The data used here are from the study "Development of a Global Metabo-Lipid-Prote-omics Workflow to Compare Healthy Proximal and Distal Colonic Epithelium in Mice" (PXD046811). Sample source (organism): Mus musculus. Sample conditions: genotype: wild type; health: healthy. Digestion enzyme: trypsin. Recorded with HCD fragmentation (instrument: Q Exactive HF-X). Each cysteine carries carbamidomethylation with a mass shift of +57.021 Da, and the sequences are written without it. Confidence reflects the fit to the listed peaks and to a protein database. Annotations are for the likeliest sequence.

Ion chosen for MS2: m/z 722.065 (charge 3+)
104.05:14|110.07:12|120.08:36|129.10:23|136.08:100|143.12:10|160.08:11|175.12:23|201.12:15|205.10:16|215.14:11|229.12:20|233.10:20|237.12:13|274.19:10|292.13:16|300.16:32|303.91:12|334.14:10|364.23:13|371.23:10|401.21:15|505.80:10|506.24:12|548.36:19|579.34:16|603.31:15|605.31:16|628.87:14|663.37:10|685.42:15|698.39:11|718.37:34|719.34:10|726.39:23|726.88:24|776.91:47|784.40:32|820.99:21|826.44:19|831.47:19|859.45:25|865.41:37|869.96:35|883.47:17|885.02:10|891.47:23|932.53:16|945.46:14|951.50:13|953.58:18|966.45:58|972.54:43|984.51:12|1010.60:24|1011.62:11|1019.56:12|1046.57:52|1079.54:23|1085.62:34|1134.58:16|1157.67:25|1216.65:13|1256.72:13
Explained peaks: 175.12 -> y1+ | 401.21 -> y3+ | 953.58 -> y8+ | 1010.60 -> y9+ | 505.80 -> y9++ | 1157.67 -> y10+ | 579.34 -> y10++ | 1256.72 -> y11+ | 628.87 -> y11++ | 685.42 -> y12++ | 820.99 -> y15++ | 885.02 -> y16++ | 233.10 -> b2+ | 205.10 -> a2+ | 104.05 -> immonium M | 120.08 -> immonium F | 136.08 -> immonium Y
Best candidate: MTYQSIAIVFGPTLLKPER, firm, 99%
PTMs: none
Formula: C100H162N24O27S
Calculated mass: 2163.1762 Da
Bond coverage: 10 of 18
Protein's organism: Mus musculus
Measured neutral mass: 2163.173 Da
Residues the ladder does not order: M1-T2, S5-A7, P12-K16, P17-E18